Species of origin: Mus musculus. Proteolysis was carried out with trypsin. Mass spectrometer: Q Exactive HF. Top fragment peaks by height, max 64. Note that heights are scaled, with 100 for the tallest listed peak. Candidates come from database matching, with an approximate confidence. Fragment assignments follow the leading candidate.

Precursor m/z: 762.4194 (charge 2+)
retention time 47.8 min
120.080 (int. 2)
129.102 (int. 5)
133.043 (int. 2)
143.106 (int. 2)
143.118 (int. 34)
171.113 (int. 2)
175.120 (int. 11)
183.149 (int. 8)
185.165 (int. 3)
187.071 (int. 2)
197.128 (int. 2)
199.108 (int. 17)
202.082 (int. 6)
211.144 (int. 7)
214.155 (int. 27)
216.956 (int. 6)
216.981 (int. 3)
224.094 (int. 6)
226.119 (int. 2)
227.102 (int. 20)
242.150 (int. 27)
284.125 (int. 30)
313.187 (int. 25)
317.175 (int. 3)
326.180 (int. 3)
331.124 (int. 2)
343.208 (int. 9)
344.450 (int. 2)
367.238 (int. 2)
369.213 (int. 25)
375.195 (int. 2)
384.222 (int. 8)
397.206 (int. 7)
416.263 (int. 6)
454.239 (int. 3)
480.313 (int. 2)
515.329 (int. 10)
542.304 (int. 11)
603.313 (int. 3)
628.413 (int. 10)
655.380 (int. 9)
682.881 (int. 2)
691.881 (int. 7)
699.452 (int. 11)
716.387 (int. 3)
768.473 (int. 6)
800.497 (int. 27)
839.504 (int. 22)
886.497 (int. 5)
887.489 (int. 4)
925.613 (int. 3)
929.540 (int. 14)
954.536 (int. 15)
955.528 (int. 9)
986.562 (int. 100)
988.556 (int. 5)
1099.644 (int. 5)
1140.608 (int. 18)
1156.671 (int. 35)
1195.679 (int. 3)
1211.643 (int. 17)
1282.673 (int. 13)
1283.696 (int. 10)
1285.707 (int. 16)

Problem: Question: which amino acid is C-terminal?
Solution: Arginine (R)

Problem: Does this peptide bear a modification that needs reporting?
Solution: Affirmative: carbamidomethylation on the N-terminus.

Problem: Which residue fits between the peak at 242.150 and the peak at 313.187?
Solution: Observed 71.037, residue mass 71.037, matched to alanine (A).

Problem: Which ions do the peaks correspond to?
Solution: [(143.118, "a1"), (242.150, "b2"), (214.155, "a2"), (313.187, "b3"), (839.504, "y8"), (1140.608, "y10"), (1211.643, "y11"), (954.536, "y9"), (1282.673, "y12"), (542.304, "y5"), (175.120, "y1"), (343.208, "y3"), (655.380, "y6"), (384.222, "b4"), (768.473, "y7"), (326.180, "y3-NH3"), (454.239, "y4-NH3"), (171.113, "b1")]

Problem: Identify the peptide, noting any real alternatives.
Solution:
- (cam)-LAAAWDALIAQPAR | 85%

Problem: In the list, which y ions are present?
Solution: y1, y3, y5, y6, y7, y8, y9, y10, y11 and y12.

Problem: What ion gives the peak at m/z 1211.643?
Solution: The signal at m/z 1211.643 is annotated y11: the last 11 residues (AWDALIAQPAR), charge 1+.

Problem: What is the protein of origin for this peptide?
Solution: ADP-dependent glucokinase (Adpgk, Q8VDL4), residues 57 to 70.

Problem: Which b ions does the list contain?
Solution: b1, b2, b3 and b4.